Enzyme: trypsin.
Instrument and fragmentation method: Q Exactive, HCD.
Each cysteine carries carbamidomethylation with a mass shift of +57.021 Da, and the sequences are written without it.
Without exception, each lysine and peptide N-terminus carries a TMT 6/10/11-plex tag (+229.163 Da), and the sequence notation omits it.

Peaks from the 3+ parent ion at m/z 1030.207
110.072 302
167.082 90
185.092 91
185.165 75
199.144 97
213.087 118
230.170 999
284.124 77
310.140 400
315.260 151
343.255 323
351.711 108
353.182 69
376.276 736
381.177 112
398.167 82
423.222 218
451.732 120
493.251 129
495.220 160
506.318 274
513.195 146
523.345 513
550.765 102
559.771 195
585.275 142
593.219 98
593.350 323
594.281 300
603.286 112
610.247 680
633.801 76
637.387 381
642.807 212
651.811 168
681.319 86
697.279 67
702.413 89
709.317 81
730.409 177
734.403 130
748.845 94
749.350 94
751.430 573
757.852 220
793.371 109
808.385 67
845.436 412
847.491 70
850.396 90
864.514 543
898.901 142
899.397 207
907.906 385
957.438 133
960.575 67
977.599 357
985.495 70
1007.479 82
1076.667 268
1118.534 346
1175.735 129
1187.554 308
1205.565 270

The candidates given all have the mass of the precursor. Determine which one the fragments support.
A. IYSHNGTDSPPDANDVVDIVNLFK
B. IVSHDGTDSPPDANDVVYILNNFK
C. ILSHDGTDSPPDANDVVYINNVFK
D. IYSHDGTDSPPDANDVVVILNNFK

D
The matched b and y ions number 6 for A, 7 for B, 3 for C and 25 for D.

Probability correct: 99%
Fragment annotation: 376.276 y1, 523.345 y2, 637.387 y3, 751.430 y4, 864.514 y5, 977.599 y6, 1076.667 y7, 1175.735 y8, 343.255 b1, 506.318 b2, 593.350 b3, 730.409 b4, 845.436 b5, 423.222 b5²⁺, 451.732 b6²⁺, 1118.534 b8, 559.771 b8²⁺, 1205.565 b9, 603.286 b9²⁺, 651.811 b10²⁺, 757.852 b12²⁺, 793.371 b13²⁺, 850.396 b14²⁺, 907.906 b15²⁺, 957.438 b16²⁺, 734.403 y4-NH3, 847.491 y5-NH3, 960.575 y6-NH3, 985.495 b7-H2O, 493.251 b7-H2O²⁺, 550.765 b8-H2O²⁺, 1187.554 b9-H2O, 594.281 b9-H2O²⁺, 642.807 b10-H2O²⁺, 748.845 b12-H2O²⁺, 898.901 b15-H2O²⁺, 899.397 b15-NH3²⁺, 315.260 a1, 702.413 a4, 167.082 internal SP-H2O, 185.092 internal SP, 199.144 internal VV, 213.087 internal PD, 284.124 internal PDA, 310.140 internal PPD, 381.177 internal PPDA, 398.167 internal PDAN, 495.220 internal PPDAN, 513.195 internal PDAND, 610.247 internal PPDAND, 110.072 imm H, 230.170 tag ion, 749.350 b12-H2O²⁺ 13C